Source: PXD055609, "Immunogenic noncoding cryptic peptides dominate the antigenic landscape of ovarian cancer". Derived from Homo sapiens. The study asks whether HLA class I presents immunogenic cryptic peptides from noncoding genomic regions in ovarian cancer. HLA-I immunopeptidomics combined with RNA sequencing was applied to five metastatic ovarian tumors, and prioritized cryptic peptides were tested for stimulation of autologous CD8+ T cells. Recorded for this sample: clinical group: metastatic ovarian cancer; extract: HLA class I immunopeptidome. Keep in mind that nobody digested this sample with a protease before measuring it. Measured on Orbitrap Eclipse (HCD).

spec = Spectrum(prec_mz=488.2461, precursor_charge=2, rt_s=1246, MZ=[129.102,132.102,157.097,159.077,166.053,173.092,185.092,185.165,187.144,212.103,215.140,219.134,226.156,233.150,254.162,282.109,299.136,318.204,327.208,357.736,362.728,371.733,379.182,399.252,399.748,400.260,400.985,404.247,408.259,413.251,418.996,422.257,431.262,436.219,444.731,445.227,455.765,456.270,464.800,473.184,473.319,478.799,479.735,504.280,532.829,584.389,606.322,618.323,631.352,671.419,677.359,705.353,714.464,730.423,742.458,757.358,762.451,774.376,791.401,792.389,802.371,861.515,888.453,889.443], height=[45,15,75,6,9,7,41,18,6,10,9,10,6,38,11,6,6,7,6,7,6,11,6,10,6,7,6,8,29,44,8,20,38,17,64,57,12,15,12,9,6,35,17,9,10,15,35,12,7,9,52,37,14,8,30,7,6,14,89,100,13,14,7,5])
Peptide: SPNASRGSSL 99%
Formula: C38H66N14O16 | Intensity explained: 36% | Protein match: Bridge-like lipid transfer protein family member 1 (BLTP1, Q2LD37) | Organism: Homo sapiens | Observed mass: 974.478 Da | Order not shown by the fragments: S5-S8
Annotation: y1 = 132.102, a2 = 157.097, b2 = 185.092, y2 = 219.134, b3-NH3 = 282.109, b3 = 299.136, b8++ = 379.182, y9-NH3++ = 436.219, y9++ = 444.731, precursor-NH3++ = 479.735, y6 = 606.322, y7 = 677.359, b8 = 757.358, y8-NH3 = 774.376, y8 = 791.401, y9 = 888.453